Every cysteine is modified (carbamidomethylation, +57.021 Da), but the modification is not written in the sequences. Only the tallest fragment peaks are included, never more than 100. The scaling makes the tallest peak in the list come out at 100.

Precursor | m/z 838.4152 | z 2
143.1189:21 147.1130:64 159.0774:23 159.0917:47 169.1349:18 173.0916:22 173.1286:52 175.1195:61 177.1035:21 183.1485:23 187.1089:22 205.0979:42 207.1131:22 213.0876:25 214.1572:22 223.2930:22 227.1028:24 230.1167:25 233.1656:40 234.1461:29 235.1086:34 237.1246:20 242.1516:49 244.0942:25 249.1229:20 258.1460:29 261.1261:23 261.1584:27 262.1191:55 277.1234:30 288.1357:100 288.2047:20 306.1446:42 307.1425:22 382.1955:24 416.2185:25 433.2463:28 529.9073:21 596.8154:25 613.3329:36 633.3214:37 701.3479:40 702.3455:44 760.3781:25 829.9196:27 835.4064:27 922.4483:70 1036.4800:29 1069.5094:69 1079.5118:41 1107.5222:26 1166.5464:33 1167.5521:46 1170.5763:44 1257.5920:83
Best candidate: ASFLSTFSTTAEQASK - confident, 99%
Elemental formula: C73H114N18O27
Theoretical neutral mass: 1674.8101 Da
Observed mass: 1674.816 Da
Annotation: {"147.1130": "y1", "159.0774": "b2", "234.1461": "y2", "288.1357": "b3-18", "306.1446": "b3", "416.2185": "y4-17", "433.2463": "y4", "633.3214": "y6", "835.4064": "y8", "922.4483": "y9", "1069.5094": "y10", "1170.5763": "y11", "1257.5920": "y12"}

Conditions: Metaproteomic survey of the coral holobiont in nine reef-building coral species sampled as apparently healthy colonies or colonies with Stony Coral Tissue Loss Disease (SCTLD), to find molecular traits of disease progression shared across species. The runs here cover six species. Sample details: organism: Colpophyllia natans; material: coral nubbin (tissue with skeleton). Digestion protease: trypsin. MS/MS acquired on Orbitrap Fusion Lumos.